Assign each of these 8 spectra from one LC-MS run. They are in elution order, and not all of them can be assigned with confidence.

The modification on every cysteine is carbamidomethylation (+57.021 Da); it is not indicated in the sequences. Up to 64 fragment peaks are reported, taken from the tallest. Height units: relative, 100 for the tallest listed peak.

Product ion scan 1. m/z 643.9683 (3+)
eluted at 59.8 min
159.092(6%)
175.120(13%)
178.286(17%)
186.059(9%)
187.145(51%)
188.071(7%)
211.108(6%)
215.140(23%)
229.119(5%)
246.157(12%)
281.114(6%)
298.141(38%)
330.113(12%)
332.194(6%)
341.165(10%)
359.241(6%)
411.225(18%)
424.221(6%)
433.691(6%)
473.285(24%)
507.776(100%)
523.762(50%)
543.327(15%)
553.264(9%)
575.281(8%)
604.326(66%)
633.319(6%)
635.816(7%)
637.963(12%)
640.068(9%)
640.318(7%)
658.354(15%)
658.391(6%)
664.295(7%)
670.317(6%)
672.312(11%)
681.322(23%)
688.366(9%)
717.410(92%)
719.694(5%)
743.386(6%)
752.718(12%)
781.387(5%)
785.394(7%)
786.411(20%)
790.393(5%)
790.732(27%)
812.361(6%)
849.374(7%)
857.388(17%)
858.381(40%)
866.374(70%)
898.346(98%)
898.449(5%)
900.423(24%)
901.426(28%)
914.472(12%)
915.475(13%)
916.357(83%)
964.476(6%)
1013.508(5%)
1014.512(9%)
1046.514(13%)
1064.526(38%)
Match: not identified

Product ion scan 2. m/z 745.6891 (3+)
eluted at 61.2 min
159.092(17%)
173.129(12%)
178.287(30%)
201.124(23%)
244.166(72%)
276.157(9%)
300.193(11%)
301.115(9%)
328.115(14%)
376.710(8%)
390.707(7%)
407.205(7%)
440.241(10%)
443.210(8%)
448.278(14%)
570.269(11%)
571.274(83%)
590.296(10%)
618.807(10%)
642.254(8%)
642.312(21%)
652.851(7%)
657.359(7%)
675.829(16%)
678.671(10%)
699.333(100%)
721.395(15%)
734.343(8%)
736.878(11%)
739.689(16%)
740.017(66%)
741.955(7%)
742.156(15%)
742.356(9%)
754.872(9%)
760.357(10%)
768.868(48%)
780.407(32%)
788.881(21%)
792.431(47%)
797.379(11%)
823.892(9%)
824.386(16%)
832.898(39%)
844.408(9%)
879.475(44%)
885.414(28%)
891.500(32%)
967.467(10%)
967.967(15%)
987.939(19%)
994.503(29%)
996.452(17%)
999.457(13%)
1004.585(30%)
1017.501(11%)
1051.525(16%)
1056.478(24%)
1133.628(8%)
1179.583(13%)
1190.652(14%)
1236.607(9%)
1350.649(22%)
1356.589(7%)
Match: SYRYPLVDGQGNWGAPDDPK 99%
Protein's organism: Escherichia coli
Specificity: one end was not made by the enzyme
Assigned peaks:
159.092(17%) [imm(W)]
173.129(12%) [unknown]
178.287(30%) [unknown]
201.124(23%) [unknown]
244.166(72%) [y2]
276.157(9%) [unknown]
300.193(11%) [unknown]
301.115(9%) [internal DGQ]
328.115(14%) [internal PDD]
376.710(8%) [unknown]
390.707(7%) [b6^2]
407.205(7%) [b3]
440.241(10%) [b7^2]
443.210(8%) [y8^2]
448.278(14%) [unknown]
570.269(11%) [b4]
571.274(83%) [y5]
590.296(10%) [b10^2]
618.807(10%) [b11^2]
642.254(8%) [unknown]
642.312(21%) [y6]
652.851(7%) [unknown]
657.359(7%) [unknown]
675.829(16%) [b12^2]
678.671(10%) [unknown]
699.333(100%) [y7]
721.395(15%) [unknown]
734.343(8%) [unknown]
736.878(11%) [unknown]
739.689(16%) [precursor-H2O^3]
740.017(66%) [precursor-NH3^3]
741.955(7%) [unknown]
742.156(15%) [unknown]
742.356(9%) [unknown]
754.872(9%) [unknown]
760.357(10%) [b13-NH3^2]
768.868(48%) [b13^2]
780.407(32%) [b6]
788.881(21%) [unknown]
792.431(47%) [unknown]
797.379(11%) [b14^2]
823.892(9%) [b15-H2O^2]
824.386(16%) [b15-NH3^2]
832.898(39%) [b15^2]
844.408(9%) [unknown]
879.475(44%) [b7]
885.414(28%) [y8]
891.500(32%) [unknown]
967.467(10%) [unknown]
967.967(15%) [unknown]
987.939(19%) [b18-NH3^2]
994.503(29%) [b8]
996.452(17%) [b18^2]
999.457(13%) [y9]
1004.585(30%) [unknown]
1017.501(11%) [unknown]
1051.525(16%) [b9]
1056.478(24%) [y10]
1133.628(8%) [unknown]
1179.583(13%) [b10]
1190.652(14%) [unknown]
1236.607(9%) [b11]
1350.649(22%) [b12]
1356.589(7%) [y13]

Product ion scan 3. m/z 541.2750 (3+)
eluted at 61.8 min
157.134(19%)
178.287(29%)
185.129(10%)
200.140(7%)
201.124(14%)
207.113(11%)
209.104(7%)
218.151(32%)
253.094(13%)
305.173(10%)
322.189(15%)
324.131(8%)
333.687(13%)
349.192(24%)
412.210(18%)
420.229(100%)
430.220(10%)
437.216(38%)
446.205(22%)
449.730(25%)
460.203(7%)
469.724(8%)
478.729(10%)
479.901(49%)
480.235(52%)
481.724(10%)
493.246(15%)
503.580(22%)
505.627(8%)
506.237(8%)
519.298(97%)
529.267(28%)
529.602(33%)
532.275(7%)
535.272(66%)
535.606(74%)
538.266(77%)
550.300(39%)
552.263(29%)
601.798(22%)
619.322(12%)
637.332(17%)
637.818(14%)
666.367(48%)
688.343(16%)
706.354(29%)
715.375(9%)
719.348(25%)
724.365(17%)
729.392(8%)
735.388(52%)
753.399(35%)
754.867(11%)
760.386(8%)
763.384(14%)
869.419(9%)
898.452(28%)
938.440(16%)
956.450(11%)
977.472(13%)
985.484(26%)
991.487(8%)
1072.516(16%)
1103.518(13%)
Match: IAHDISSYS[-18.0106]FVAMAK 65%; IAHDISS[-18.0106]YSFVAMAK 15%
Assigned peaks under the best match:
157.134(19%) [a2]
178.287(29%) [unknown]
185.129(10%) [b2]
200.140(7%) [y2-H2O]
201.124(14%) [y2-NH3]
207.113(11%) [unknown]
209.104(7%) [internal AH]
218.151(32%) [y2]
253.094(13%) [internal HD]
305.173(10%) [unknown]
322.189(15%) [b3]
324.131(8%) [internal AHD]
333.687(13%) [y6^2]
349.192(24%) [y3]
412.210(18%) [unknown]
420.229(100%) [y4]
430.220(10%) [unknown]
437.216(38%) [b4]
446.205(22%) [unknown]
449.730(25%) [y8^2]
460.203(7%) [unknown]
469.724(8%) [b9-H2O^2]
478.729(10%) [b9^2]
479.901(49%) [y13^3]
480.235(52%) [y13^3 iso1]
481.724(10%) [unknown]
493.246(15%) [y9^2]
503.580(22%) [y14^3]
505.627(8%) [unknown]
506.237(8%) [unknown]
519.298(97%) [y5]
529.267(28%) [unknown]
529.602(33%) [unknown]
532.275(7%) [unknown]
535.272(66%) [precursor-H2O^3]
535.606(74%) [precursor-H2O^3 iso1]
538.266(77%) [unknown]
550.300(39%) [b5]
552.263(29%) [b10^2]
601.798(22%) [b11^2]
619.322(12%) [b6-H2O]
637.332(17%) [b6]
637.818(14%) [unknown]
666.367(48%) [y6]
688.343(16%) [unknown]
706.354(29%) [b7-H2O]
715.375(9%) [unknown]
719.348(25%) [y13^2]
724.365(17%) [b7]
729.392(8%) [unknown]
735.388(52%) [y7]
753.399(35%) [unknown]
754.867(11%) [y14^2]
760.386(8%) [unknown]
763.384(14%) [unknown]
869.419(9%) [b8-H2O]
898.452(28%) [y8]
938.440(16%) [b9-H2O]
956.450(11%) [b9]
977.472(13%) [unknown]
985.484(26%) [y9]
991.487(8%) [unknown]
1072.516(16%) [y10]
1103.518(13%) [b10]

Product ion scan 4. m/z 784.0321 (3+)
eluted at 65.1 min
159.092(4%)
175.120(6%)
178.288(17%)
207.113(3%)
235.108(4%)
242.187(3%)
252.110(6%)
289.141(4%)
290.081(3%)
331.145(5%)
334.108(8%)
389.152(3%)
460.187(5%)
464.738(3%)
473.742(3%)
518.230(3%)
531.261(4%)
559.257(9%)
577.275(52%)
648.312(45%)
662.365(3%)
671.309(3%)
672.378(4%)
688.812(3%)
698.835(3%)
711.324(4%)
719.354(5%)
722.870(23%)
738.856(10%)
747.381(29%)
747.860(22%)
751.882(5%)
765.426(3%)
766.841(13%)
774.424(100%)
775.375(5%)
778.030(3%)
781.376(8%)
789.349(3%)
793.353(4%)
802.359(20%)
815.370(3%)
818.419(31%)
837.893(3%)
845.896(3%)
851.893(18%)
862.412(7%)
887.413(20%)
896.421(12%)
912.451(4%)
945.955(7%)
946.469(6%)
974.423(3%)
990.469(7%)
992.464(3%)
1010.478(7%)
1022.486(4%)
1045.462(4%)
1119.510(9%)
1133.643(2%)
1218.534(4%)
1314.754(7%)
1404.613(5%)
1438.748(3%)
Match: LGCEVTEGKDEWQAVAPSW[+31.9898]R 85%
Protein's organism: Escherichia coli
Assigned peaks:
159.092(4%) [imm(W)]
175.120(6%) [y1]
178.288(17%) [unknown]
207.113(3%) [unknown]
235.108(4%) [unknown]
242.187(3%) [unknown]
252.110(6%) [unknown]
289.141(4%) [y4^2]
290.081(3%) [internal CE]
331.145(5%) [b3]
334.108(8%) [unknown]
389.152(3%) [internal CEV]
460.187(5%) [b4]
464.738(3%) [y8-H2O^2]
473.742(3%) [y8^2]
518.230(3%) [unknown]
531.261(4%) [a5]
559.257(9%) [b5]
577.275(52%) [y4]
648.312(45%) [y5]
662.365(3%) [unknown]
671.309(3%) [unknown]
672.378(4%) [unknown]
688.812(3%) [y11^2]
698.835(3%) [unknown]
711.324(4%) [unknown]
719.354(5%) [unknown]
722.870(23%) [unknown]
738.856(10%) [unknown]
747.381(29%) [y6]
747.860(22%) [unknown]
751.882(5%) [unknown]
765.426(3%) [unknown]
766.841(13%) [b13^2]
774.424(100%) [unknown]
775.375(5%) [unknown]
778.030(3%) [precursor-H2O^3]
781.376(8%) [y13^2]
789.349(3%) [b7]
793.353(4%) [b14-H2O^2]
802.359(20%) [b14^2]
815.370(3%) [unknown]
818.419(31%) [y7]
837.893(3%) [unknown]
845.896(3%) [y14^2]
851.893(18%) [b15^2]
862.412(7%) [unknown]
887.413(20%) [b16^2]
896.421(12%) [y15^2]
912.451(4%) [unknown]
945.955(7%) [y16^2]
946.469(6%) [y8]
974.423(3%) [unknown]
990.469(7%) [unknown]
992.464(3%) [unknown]
1010.478(7%) [y17^2]
1022.486(4%) [unknown]
1045.462(4%) [unknown]
1119.510(9%) [unknown]
1133.643(2%) [unknown]
1218.534(4%) [b11]
1314.754(7%) [unknown]
1404.613(5%) [b12]
1438.748(3%) [unknown]

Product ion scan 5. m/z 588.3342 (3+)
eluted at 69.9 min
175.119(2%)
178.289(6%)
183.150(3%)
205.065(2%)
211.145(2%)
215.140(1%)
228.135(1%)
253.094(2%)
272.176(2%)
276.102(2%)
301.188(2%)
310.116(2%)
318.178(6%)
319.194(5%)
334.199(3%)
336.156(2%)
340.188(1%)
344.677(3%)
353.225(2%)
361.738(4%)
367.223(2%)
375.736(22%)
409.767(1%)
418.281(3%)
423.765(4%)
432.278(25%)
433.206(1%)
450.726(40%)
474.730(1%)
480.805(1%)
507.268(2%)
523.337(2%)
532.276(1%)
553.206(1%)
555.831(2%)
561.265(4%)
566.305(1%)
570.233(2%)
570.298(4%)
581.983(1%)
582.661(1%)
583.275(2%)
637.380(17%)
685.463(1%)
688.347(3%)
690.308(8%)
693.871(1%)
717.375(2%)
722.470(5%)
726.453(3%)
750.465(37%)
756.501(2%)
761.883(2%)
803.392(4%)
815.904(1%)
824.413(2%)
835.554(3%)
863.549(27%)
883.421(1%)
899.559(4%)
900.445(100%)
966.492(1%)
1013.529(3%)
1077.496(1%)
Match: GRPIVNLLPLEQDE[+14.0157]R 90%
Protein's organism: Escherichia coli
Assigned peaks:
175.119(2%) [y1]
178.289(6%) [unknown]
183.150(3%) [internal PI-CO]
205.065(2%) [unknown]
211.145(2%) [internal PI]
215.140(1%) [unknown]
228.135(1%) [internal NL]
253.094(2%) [unknown]
272.176(2%) [unknown]
276.102(2%) [unknown]
301.188(2%) [unknown]
310.116(2%) [unknown]
318.178(6%) [y2]
319.194(5%) [b6^2]
334.199(3%) [unknown]
336.156(2%) [unknown]
340.188(1%) [internal PLE]
344.677(3%) [unknown]
353.225(2%) [unknown]
361.738(4%) [unknown]
367.223(2%) [b7-NH3^2]
375.736(22%) [b7^2]
409.767(1%) [unknown]
418.281(3%) [unknown]
423.765(4%) [b8-NH3^2]
432.278(25%) [b8^2]
433.206(1%) [y3]
450.726(40%) [y7^2]
474.730(1%) [unknown]
480.805(1%) [b9^2]
507.268(2%) [y8^2]
523.337(2%) [b5]
532.276(1%) [unknown]
553.206(1%) [unknown]
555.831(2%) [unknown]
561.265(4%) [y4]
566.305(1%) [unknown]
570.233(2%) [unknown]
570.298(4%) [unknown]
581.983(1%) [unknown]
582.661(1%) [precursor-NH3^3]
583.275(2%) [internal PLEQD]
637.380(17%) [b6]
685.463(1%) [unknown]
688.347(3%) [unknown]
690.308(8%) [y5]
693.871(1%) [unknown]
717.375(2%) [unknown]
722.470(5%) [a7]
726.453(3%) [unknown]
750.465(37%) [b7]
756.501(2%) [unknown]
761.883(2%) [unknown]
803.392(4%) [y6]
815.904(1%) [unknown]
824.413(2%) [unknown]
835.554(3%) [a8]
863.549(27%) [b8]
883.421(1%) [y7-NH3]
899.559(4%) [unknown]
900.445(100%) [y7]
966.492(1%) [unknown]
1013.529(3%) [y8]
1077.496(1%) [unknown]

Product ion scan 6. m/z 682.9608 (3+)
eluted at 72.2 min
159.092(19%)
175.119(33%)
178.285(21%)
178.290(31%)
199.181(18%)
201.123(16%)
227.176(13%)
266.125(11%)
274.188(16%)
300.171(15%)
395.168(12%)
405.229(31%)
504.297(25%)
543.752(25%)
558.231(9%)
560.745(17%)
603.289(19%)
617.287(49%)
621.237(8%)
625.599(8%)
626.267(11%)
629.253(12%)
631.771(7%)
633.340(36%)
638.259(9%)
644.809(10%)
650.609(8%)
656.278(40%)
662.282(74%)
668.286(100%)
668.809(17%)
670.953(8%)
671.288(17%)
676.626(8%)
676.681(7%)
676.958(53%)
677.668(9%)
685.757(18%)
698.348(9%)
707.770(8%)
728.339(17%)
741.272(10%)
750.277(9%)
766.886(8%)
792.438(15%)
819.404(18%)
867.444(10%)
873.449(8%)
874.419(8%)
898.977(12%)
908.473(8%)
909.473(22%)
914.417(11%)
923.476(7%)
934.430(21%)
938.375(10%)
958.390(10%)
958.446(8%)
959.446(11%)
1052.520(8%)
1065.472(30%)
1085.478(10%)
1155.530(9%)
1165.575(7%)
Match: AGHEYTLWMDGEEVMVR with an aluminium ion in place of three protons (+23.958 Da); the site is not settled 90%
Protein's organism: Escherichia coli
Assigned peaks:
159.092(19%) [imm(W)]
175.119(33%) [y1]
178.285(21%) [unknown]
178.290(31%) [unknown]
199.181(18%) [unknown]
201.123(16%) [unknown]
227.176(13%) [unknown]
266.125(11%) [b3]
274.188(16%) [y2]
300.171(15%) [unknown]
395.168(12%) [b4]
405.229(31%) [y3]
504.297(25%) [y4]
543.752(25%) [unknown]
558.231(9%) [b5]
560.745(17%) [unknown]
603.289(19%) [unknown]
617.287(49%) [unknown]
621.237(8%) [unknown]
625.599(8%) [unknown]
626.267(11%) [unknown]
629.253(12%) [y10-H2O^2]
631.771(7%) [unknown]
633.340(36%) [y5]
638.259(9%) [y10^2]
644.809(10%) [unknown]
650.609(8%) [unknown]
656.278(40%) [unknown]
662.282(74%) [unknown]
668.286(100%) [unknown]
668.809(17%) [unknown]
670.953(8%) [unknown]
671.288(17%) [unknown]
676.626(8%) [unknown]
676.681(7%) [unknown]
676.958(53%) [precursor-H2O^3]
677.668(9%) [unknown]
685.757(18%) [unknown]
698.348(9%) [unknown]
707.770(8%) [b12^2]
728.339(17%) [unknown]
741.272(10%) [unknown]
750.277(9%) [unknown]
766.886(8%) [unknown]
792.438(15%) [unknown]
819.404(18%) [y7]
867.444(10%) [unknown]
873.449(8%) [unknown]
874.419(8%) [unknown]
898.977(12%) [unknown]
908.473(8%) [unknown]
909.473(22%) [unknown]
914.417(11%) [unknown]
923.476(7%) [unknown]
934.430(21%) [unknown]
938.375(10%) [unknown]
958.390(10%) [y8]
958.446(8%) [b8]
959.446(11%) [unknown]
1052.520(8%) [unknown]
1065.472(30%) [unknown]
1085.478(10%) [unknown]
1155.530(9%) [unknown]
1165.575(7%) [unknown]

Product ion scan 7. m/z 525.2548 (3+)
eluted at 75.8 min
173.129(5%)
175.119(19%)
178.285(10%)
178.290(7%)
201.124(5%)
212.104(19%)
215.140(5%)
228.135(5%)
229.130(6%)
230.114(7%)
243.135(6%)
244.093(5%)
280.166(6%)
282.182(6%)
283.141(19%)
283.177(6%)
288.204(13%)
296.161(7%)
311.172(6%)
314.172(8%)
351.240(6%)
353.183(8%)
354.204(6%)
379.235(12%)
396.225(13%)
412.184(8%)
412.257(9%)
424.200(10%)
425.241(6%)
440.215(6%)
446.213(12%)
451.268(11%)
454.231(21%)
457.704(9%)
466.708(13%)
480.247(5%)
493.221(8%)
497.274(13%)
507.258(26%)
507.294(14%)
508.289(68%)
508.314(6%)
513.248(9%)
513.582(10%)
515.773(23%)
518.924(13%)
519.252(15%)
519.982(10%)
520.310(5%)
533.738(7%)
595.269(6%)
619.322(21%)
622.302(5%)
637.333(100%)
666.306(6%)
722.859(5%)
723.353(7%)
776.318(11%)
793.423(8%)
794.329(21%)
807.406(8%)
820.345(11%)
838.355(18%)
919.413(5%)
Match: GATVELADGVEGYLR + an aluminium ion in place of three protons (+23.958 Da) (site open) 90%
Protein's organism: Escherichia coli
Assigned peaks:
173.129(5%) [internal TV-CO]
175.119(19%) [y1]
178.285(10%) [unknown]
178.290(7%) [unknown]
201.124(5%) [internal TV]
212.104(19%) [b3-H2O]
215.140(5%) [internal EL-CO]
228.135(5%) [unknown]
229.130(6%) [unknown]
230.114(7%) [b3]
243.135(6%) [internal EL]
244.093(5%) [unknown]
280.166(6%) [unknown]
282.182(6%) [unknown]
283.141(19%) [unknown]
283.177(6%) [unknown]
288.204(13%) [y2]
296.161(7%) [internal ELA-H2O]
311.172(6%) [b4-H2O]
314.172(8%) [internal ELA]
351.240(6%) [unknown]
353.183(8%) [unknown]
354.204(6%) [unknown]
379.235(12%) [unknown]
396.225(13%) [unknown]
412.184(8%) [unknown]
412.257(9%) [unknown]
424.200(10%) [unknown]
425.241(6%) [unknown]
440.215(6%) [b5-H2O]
446.213(12%) [unknown]
451.268(11%) [y3]
454.231(21%) [unknown]
457.704(9%) [y8-H2O^2]
466.708(13%) [y8^2]
480.247(5%) [unknown]
493.221(8%) [y9-H2O^2]
497.274(13%) [unknown]
507.258(26%) [unknown]
507.294(14%) [unknown]
508.289(68%) [y4]
508.314(6%) [unknown]
513.248(9%) [unknown]
513.582(10%) [unknown]
515.773(23%) [unknown]
518.924(13%) [unknown]
519.252(15%) [precursor-H2O^3]
519.982(10%) [unknown]
520.310(5%) [unknown]
533.738(7%) [unknown]
595.269(6%) [unknown]
619.322(21%) [y5-H2O]
622.302(5%) [unknown]
637.333(100%) [y5]
666.306(6%) [unknown]
722.859(5%) [unknown]
723.353(7%) [y13^2]
776.318(11%) [unknown]
793.423(8%) [y7]
794.329(21%) [unknown]
807.406(8%) [unknown]
820.345(11%) [b9-H2O]
838.355(18%) [b9]
919.413(5%) [b10-H2O]

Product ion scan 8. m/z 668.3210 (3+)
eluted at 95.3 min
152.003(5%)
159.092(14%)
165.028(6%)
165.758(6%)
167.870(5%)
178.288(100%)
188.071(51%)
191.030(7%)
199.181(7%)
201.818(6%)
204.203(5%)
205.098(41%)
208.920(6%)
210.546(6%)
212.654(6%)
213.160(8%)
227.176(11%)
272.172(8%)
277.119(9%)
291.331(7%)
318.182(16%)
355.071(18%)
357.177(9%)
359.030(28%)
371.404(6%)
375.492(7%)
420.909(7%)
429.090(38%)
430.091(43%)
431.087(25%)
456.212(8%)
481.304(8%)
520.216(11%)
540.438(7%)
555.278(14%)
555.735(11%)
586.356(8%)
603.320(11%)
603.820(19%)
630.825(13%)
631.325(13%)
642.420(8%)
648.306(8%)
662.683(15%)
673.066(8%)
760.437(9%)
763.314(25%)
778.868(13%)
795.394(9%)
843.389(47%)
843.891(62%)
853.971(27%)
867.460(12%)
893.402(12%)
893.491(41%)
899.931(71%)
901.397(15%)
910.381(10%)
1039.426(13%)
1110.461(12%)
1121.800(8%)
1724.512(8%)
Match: KDMQEMFEAPVHLELW 90%
Protein's organism: Escherichia coli
Specificity: one end was not made by the enzyme
Assigned peaks:
152.003(5%) [unknown]
159.092(14%) [imm(W)]
165.028(6%) [unknown]
165.758(6%) [unknown]
167.870(5%) [unknown]
178.288(100%) [unknown]
188.071(51%) [unknown]
191.030(7%) [unknown]
199.181(7%) [unknown]
201.818(6%) [unknown]
204.203(5%) [unknown]
205.098(41%) [y1]
208.920(6%) [unknown]
210.546(6%) [unknown]
212.654(6%) [unknown]
213.160(8%) [unknown]
227.176(11%) [unknown]
272.172(8%) [unknown]
277.119(9%) [unknown]
291.331(7%) [unknown]
318.182(16%) [y2]
355.071(18%) [unknown]
357.177(9%) [unknown]
359.030(28%) [unknown]
371.404(6%) [unknown]
375.492(7%) [unknown]
420.909(7%) [unknown]
429.090(38%) [unknown]
430.091(43%) [unknown]
431.087(25%) [unknown]
456.212(8%) [unknown]
481.304(8%) [unknown]
520.216(11%) [b8^2]
540.438(7%) [unknown]
555.278(14%) [unknown]
555.735(11%) [b9^2]
586.356(8%) [unknown]
603.320(11%) [unknown]
603.820(19%) [unknown]
630.825(13%) [unknown]
631.325(13%) [unknown]
642.420(8%) [unknown]
648.306(8%) [unknown]
662.683(15%) [unknown]
673.066(8%) [unknown]
760.437(9%) [unknown]
763.314(25%) [b6]
778.868(13%) [b13^2]
795.394(9%) [unknown]
843.389(47%) [b14^2]
843.891(62%) [b14^2 iso1]
853.971(27%) [unknown]
867.460(12%) [unknown]
893.402(12%) [unknown]
893.491(41%) [y7]
899.931(71%) [b15^2]
901.397(15%) [unknown]
910.381(10%) [b7]
1039.426(13%) [b8]
1110.461(12%) [b9]
1121.800(8%) [unknown]
1724.512(8%) [unknown]

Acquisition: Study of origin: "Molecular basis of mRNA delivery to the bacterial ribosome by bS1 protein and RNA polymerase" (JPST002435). Sample organism: Escherichia coli. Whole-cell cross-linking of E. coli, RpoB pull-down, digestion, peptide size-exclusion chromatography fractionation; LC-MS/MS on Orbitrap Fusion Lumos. Recorded for this sample: fraction: peptide SEC fraction 10. The protein sample was treated with trypsin for digestion. Data were collected with HCD fragmentation on Orbitrap Fusion Lumos.